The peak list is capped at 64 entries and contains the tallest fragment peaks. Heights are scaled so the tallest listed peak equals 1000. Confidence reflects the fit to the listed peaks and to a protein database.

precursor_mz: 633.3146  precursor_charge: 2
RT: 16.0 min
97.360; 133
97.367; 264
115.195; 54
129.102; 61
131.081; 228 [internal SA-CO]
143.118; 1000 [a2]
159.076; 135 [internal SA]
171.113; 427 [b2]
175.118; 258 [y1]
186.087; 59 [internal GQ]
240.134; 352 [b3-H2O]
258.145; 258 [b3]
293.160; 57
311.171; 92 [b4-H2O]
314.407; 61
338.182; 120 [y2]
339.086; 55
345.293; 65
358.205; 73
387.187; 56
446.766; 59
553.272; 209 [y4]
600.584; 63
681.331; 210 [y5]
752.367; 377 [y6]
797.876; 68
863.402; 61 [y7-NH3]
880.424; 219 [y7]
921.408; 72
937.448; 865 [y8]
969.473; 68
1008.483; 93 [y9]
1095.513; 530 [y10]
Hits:
- GISAGQAQNTYR: 99%
PTMs: none
Calculated monoisotopic mass: 1264.6160 Da
Error: -1.1 ppm
Explained intensity: 82%
Bond coverage: 9 of 11
Residues whose order the peaks leave open: G1-I2, N9-T10

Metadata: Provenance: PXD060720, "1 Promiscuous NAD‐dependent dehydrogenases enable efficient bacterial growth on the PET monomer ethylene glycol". Sample from Paracoccus denitrificans SD1. Peptides were generated by digestion with trypsin. The mass spectrometer used was Orbitrap Exploris 480, with HCD as the fragmentation method.